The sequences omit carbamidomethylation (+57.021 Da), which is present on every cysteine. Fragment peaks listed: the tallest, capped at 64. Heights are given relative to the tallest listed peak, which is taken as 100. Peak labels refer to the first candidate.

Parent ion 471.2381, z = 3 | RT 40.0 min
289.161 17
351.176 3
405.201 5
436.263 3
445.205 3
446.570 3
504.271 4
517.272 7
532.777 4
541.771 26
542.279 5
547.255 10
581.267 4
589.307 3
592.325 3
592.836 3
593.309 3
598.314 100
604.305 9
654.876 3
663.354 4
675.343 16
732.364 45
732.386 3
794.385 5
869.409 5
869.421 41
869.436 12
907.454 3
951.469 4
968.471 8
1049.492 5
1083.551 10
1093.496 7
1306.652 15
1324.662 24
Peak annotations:
y2: 289.161
y4: 517.272
y5: 604.305
y6: 675.343
y7: 732.364
y8: 869.421
y10 2+: 541.771
y11 2+: 598.314
y12: 1324.662
y9-NH3: 951.469
y11-H2O 2+: 589.307
y12-H2O: 1306.652
int NVH: 351.176
Call: SELNVHGASLDNR (prob. 99%)
Mods: none
Chemical formula: C57H94N20O22
Calculated mass: 1410.6852 Da
Share of listed intensity explained: 73%
Backbone bonds with an ion: 9 of 12
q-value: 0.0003
Stretches of unproven order: N4-V5, L10-D11, N12-R13

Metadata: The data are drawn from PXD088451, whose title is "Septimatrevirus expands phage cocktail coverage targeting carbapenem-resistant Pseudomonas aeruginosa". Digest: trypsin. Instrument = timsTOF HT.